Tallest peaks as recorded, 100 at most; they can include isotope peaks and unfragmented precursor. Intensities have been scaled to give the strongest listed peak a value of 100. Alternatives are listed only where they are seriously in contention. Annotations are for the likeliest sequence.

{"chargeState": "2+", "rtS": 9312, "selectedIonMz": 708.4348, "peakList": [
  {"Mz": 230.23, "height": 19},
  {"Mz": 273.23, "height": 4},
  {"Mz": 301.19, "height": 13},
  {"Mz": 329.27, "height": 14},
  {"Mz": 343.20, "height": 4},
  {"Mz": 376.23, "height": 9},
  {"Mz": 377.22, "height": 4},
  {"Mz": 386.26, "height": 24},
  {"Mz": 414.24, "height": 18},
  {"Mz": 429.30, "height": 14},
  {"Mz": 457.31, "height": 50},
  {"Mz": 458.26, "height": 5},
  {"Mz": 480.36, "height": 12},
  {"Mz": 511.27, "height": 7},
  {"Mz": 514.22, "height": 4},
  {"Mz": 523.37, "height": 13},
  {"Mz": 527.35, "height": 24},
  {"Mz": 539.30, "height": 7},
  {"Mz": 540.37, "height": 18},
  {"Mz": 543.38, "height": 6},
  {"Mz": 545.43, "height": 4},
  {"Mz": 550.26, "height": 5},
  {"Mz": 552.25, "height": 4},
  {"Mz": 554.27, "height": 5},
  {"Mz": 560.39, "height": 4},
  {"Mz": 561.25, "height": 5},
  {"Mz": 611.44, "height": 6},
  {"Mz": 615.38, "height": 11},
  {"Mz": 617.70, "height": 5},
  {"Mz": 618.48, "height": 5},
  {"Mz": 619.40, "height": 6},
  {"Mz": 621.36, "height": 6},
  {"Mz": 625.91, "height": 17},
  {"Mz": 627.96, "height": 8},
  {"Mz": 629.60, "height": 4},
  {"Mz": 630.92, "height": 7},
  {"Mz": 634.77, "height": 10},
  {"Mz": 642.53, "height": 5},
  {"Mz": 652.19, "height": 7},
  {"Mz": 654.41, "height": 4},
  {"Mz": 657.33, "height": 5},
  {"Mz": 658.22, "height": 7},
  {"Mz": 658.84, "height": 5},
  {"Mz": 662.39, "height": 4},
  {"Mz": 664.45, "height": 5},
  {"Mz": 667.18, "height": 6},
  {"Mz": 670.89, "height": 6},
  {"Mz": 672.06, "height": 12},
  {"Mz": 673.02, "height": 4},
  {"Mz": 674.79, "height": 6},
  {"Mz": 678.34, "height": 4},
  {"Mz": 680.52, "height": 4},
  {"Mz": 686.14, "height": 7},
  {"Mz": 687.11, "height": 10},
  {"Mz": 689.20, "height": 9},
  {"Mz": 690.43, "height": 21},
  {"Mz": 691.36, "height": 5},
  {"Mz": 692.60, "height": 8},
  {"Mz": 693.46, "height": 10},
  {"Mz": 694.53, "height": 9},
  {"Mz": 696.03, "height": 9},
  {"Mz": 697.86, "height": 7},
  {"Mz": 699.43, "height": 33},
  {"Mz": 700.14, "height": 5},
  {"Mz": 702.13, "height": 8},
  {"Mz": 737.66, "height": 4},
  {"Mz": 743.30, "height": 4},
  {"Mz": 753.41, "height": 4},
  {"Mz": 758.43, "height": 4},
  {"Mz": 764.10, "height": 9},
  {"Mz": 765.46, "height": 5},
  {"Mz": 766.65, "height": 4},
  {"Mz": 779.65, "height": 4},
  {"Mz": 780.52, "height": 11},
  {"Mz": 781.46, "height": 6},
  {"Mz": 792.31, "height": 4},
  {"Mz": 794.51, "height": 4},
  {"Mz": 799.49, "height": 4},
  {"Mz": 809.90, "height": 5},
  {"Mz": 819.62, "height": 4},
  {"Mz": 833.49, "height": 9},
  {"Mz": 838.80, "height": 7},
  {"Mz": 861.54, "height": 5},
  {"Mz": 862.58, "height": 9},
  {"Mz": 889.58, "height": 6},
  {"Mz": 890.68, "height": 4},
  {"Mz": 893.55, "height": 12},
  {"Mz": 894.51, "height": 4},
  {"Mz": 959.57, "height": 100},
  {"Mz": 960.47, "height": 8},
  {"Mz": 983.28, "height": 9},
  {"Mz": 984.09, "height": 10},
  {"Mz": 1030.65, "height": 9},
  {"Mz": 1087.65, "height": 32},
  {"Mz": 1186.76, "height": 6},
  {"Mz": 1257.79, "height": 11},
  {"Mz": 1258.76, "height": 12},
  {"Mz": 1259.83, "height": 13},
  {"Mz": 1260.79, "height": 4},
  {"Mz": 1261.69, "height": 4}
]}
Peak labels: 523.37 -> y2 +K[+229.1629]F, 765.46 -> y4 +LE, 862.58 -> y5 +P, 959.57 -> y6 +P, 480.36 -> y6++, 1030.65 -> y7 +A, 1087.65 -> y8 +G, 329.27 -> b1 +[+229.1629]-V, 386.26 -> b2 +G, 457.31 -> b3 +A, 554.27 -> b4 +P, 893.55 -> b7 +PLE, 625.91 -> b8++ +K[+229.1629], 301.19 -> a1, 429.30 -> a3, 699.43 -> p-H2O++, 458.26 -> b3 13C, 894.51 -> b7 13C, 960.47 -> y6 13C
Assignment: [+229.1629]-VGAPPLEK[+229.1629]F - firm, 99%
Mods: a TMT 6/10/11-plex tag on the N-terminus and a TMT 6/10/11-plex tag on K8
Theoretical neutral mass: 1414.8590 Da
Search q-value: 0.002
Peptide ends: one end was not made by the enzyme

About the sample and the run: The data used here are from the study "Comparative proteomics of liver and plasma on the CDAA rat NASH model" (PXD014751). Sample species: Rattus norvegicus. Experimental condition: strain: Han Wistar (RjHan:WI); time: 12 weeks on diet; diet: CDAA and CSAA animals mixed in one TMT plex. Peptides were produced with trypsin as the protease. Recorded with CID fragmentation (instrument: Orbitrap Fusion Lumos). Low-resolution MS/MS; allow 0.5 m/z on fragment masses.